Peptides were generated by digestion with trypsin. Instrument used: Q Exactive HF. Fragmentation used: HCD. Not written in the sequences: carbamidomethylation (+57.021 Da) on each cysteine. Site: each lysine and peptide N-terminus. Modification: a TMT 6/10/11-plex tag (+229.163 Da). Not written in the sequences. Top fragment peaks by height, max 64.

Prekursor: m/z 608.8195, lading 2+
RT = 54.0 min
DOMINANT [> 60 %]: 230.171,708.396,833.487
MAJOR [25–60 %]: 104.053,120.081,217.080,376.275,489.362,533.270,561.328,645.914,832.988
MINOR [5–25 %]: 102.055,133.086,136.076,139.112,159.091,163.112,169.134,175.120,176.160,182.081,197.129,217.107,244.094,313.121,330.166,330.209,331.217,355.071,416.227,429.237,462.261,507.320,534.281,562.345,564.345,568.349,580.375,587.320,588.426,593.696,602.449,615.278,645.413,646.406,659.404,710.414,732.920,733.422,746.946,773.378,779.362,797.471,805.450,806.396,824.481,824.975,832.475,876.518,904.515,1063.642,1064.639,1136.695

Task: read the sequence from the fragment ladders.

From precursor m/z 608.8195 and charge 2+, the neutral mass comes to 1215.624 Da.

The b series is read from the N-terminus and starts from a proton (1.007):
b1 331.217: +330.210 = T with the terminal +229.16
b2 462.261: +131.044 = M
b3 561.328: +99.067 = V
b4 708.396: +147.068 = F
b5 805.450: +97.054 = P
b6 904.515: +99.065 = V
End of the b ladder to MH+ - H2O: 294.11 = maybe F + M(+15.99), or M + Y; order not shown

What the steps support is TMVFPV[294.11]; they leave the rest open.

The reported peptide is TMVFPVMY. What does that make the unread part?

MY weighs 294.104, for the gap of 294.11.
Calculated mass 1215.623 Da; observed 1215.624 Da.

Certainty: very strong
Fragment ions: 104.053 [M immonium]; 120.081 [F immonium]; 136.076 [Y immonium]; 182.081 [y1]; 230.171 [tag ion]; 313.121 [y2]; 331.217 [b1]; 462.261 [b2]; 561.328 [b3]; 708.396 [b4]; 805.450 [b5]; 876.518 [a6]; 904.515 [b6]